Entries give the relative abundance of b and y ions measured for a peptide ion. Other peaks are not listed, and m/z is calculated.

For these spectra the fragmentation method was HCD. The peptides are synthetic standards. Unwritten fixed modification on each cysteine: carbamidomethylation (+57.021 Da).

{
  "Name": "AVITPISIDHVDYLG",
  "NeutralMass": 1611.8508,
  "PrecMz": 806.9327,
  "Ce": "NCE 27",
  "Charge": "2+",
  "mzs": [171.113, 189.123, 284.197, 352.187, 385.245, 482.297, 595.381, 614.814, 631.343, 665.338, 703.341, 712.875, 721.880, 769.417, 818.368, 931.452, 1018.484, 1131.568, 1146.652, 1228.621, 1261.679, 1329.668, 1424.742, 1442.753],
  "intensities": [43, 13, 49, 3, 61, 3, 2, 34, 1, 11, 7, 7, 1, 2, 7, 4, 17, 5, 2, 100, 6, 29, 10, 9],
  "ion": ["b2", "y2", "b3", "y3", "b4", "b5", "b6", "y11^2", "b12^2", "y12^2", "y6", "b13^2", "y13^2", "b14^2", "y7", "y8", "y9", "y10", "b11", "y11", "b12", "y12", "b13", "y13"]
}

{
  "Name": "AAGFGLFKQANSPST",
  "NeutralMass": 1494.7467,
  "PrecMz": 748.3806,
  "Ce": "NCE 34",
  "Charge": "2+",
  "mzs": [120.066, 143.081, 200.103, 207.098, 304.150, 347.171, 391.182, 505.225, 517.277, 664.345, 677.344, 704.321, 792.440, 832.416, 920.499, 979.484, 991.536, 1092.568, 1105.579, 1149.590, 1192.611],
  "intensities": [3, 25, 37, 20, 100, 3, 17, 1, 13, 6, 2, 2, 5, 12, 10, 11, 9, 3, 8, 9, 8],
  "ion": ["y1", "b2", "b3", "y2", "y3", "b4", "y4", "y5", "b6", "b7", "y13^2", "y7", "b8", "y8", "b9", "y9", "b10", "y10", "b11", "y11", "b12"]
}

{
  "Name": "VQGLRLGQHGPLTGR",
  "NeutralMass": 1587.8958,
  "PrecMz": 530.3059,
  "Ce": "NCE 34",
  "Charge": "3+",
  "mzs": [175.119, 228.134, 232.140, 272.166, 285.156, 333.188, 369.206, 446.272, 461.746, 495.286, 518.288, 523.796, 543.325, 554.341, 596.339, 600.346, 652.881, 681.392, 724.446, 737.405, 745.421, 852.505, 922.485, 989.564, 1035.569, 1046.585],
  "intensities": [15, 11, 4, 7, 3, 6, 15, 12, 2, 6, 4, 10, 39, 3, 7, 57, 5, 100, 4, 29, 49, 31, 2, 3, 2, 1],
  "ion": ["y1", "b2", "y2", "y5^2", "b3", "y3", "y7^2", "y4", "y9^2", "b9^2", "y10^2", "b10^2", "y5", "b5", "y11^2", "y6", "y12^2", "y13^2", "b7", "y7", "y14^2", "b8", "y9", "b9", "y10", "b10"]
}

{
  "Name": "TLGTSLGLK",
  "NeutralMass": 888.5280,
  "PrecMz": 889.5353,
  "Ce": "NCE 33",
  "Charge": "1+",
  "mzs": [147.113, 215.139, 260.197, 272.160, 317.218, 373.208, 430.302, 460.240, 517.334, 573.324, 618.382, 630.346, 675.404, 743.430, 788.488],
  "intensities": [32, 30, 17, 27, 100, 11, 69, 12, 69, 6, 23, 15, 81, 8, 17],
  "ion": ["y1", "b2", "y2", "b3", "y3", "b4", "y4", "b5", "y5", "b6", "y6", "b7", "y7", "b8", "y8"]
}